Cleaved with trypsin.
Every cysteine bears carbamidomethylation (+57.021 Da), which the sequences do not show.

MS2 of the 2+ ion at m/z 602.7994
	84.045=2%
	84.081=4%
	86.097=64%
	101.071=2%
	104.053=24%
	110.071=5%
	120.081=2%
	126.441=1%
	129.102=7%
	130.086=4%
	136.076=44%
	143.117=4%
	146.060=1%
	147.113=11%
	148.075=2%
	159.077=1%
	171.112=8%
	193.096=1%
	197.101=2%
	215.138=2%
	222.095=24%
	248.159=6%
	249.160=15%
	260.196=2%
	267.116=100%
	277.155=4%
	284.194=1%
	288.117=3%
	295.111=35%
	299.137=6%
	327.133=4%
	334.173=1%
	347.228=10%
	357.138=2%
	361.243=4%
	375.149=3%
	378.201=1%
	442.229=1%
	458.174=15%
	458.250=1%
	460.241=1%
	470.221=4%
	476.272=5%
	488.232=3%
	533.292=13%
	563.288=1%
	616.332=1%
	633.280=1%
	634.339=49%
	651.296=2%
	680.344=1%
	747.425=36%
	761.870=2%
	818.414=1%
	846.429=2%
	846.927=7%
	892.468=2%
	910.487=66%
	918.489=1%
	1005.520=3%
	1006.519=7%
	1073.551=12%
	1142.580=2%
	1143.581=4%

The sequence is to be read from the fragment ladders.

In neutral form, the 2+ precursor at m/z 602.7994 has a mass of 1203.584 Da.

y fragments, read from the C-terminus, starting with one water and one proton (19.018):
y1 147.113: +128.095 = K
y2 260.196: +113.083 = L/I
y3 347.228: +87.032 = S
y4 476.272: +129.044 = E
y5 533.292: +57.020 = G
y6 634.339: +101.047 = T
y7 747.425: +113.086 = L/I
y8 910.487: +163.062 = Y
y9 1073.551: +163.064 = Y
Step from the last y ion to MH+: 131.04 = M

b series, reading in from the N-terminus, initial value a proton (1.007):
b2 295.111: +294.104 = tentatively F + M(+15.99), or M + Y, order unknown
b3 458.174: +163.063 = Y

The peptide comes out as MYYITGESIK, calculated mass 1203.585 Da. The mass differences alone cannot distinguish L from I.

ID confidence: 99%
Labelled peaks:
m/z 84.05: immonium E-H2O
m/z 84.08: immonium K-NH3
m/z 86.10: immonium L/I
m/z 104.05: immonium M
m/z 129.10: y(1)-H2O
m/z 130.09: y(1)-NH3
m/z 136.08: immonium Y
m/z 147.11: y(1)
m/z 159.08: internal-TG
m/z 215.14: internal-IT
m/z 249.16: internal-YI-CO
m/z 260.20: y(2)
m/z 267.12: a(2)
m/z 277.16: internal-YI
m/z 288.12: internal-TGE
m/z 295.11: b(2)
m/z 299.14: internal-YY-CO
m/z 327.13: internal-YY
m/z 347.23: y(3)
m/z 375.15: internal-TGES
m/z 378.20: internal-YIT
m/z 458.17: b(3)
m/z 476.27: y(4)
m/z 533.29: y(5)
m/z 616.33: y(6)-H2O
m/z 634.34: y(6)
m/z 747.43: y(7)
m/z 892.47: y(8)-H2O
m/z 910.49: y(8)
m/z 1073.55: y(9)